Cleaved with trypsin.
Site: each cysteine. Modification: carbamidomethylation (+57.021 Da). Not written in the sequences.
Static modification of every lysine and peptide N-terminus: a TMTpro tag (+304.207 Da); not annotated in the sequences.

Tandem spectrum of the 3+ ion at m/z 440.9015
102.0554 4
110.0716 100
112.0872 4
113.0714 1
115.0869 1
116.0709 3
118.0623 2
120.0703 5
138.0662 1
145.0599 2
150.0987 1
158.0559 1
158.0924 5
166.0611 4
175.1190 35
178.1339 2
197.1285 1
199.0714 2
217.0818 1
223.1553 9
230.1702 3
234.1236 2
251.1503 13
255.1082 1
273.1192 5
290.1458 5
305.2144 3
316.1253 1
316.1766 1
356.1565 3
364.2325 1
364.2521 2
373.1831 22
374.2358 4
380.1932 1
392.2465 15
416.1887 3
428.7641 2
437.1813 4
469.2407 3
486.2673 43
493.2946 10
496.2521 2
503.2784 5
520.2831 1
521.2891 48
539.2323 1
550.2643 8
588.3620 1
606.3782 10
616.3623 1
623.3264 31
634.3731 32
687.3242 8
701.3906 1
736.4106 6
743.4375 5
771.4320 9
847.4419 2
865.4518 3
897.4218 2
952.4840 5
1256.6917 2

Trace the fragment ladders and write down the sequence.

From precursor m/z 440.9015 and charge 3+, the neutral mass comes to 1319.683 Da.

We read the y series from the C-terminus, starting from water plus a proton (19.018):
y1 175.1190: +156.1012 = R
y2 290.1458: +115.0268 = D
y3 437.1813: +147.0355 = M(+15.99)
y4 550.2643: +113.0830 = L/I
y5 687.3242: +137.0599 = H
Gap from the last y ion to MH+: 633.37 = a gap of unknown composition

With a proton (1.007) as the starting point, the b ladder from the N-terminus reads:
b1 392.2465: +391.2392 = S with the terminal +304.21
b2 521.2891: +129.0426 = E
b3 634.3731: +113.0840 = L/I
b4 771.4320: +137.0589 = H

The spectrum is assigned to SELHLM[+15.9949]DR, calculated mass 1319.683 Da. The steps do not tell L from I, so the letters chosen there are not shown by the ladders.

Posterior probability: 99%
Peak identities: 102.06 imm. E, 110.07 imm. H, 112.09 imm. R-NH3, 158.09 y1-NH3+, 175.12 y1+, 223.16 LH-CO internal, 251.15 LH internal, 273.12 y2-NH3+, 290.15 y2+, 305.21 tag ion, 364.23 LHL internal, 364.25 a1+, 373.18 y3-CH4SO+, 380.19 ELH internal, 392.25 b1+, 437.18 y3+, 486.27 y4-CH4SO+, 493.29 a2+, 503.28 b2-H2O+, 521.29 b2+, 550.26 y4+, 606.38 a3+, 616.36 b3-H2O+, 623.33 y5-CH4SO+, 634.37 b3+, 687.32 y5+, 736.41 y6-CH4SO+, 743.44 a4+, 771.43 b4+, 865.45 y7-CH4SO+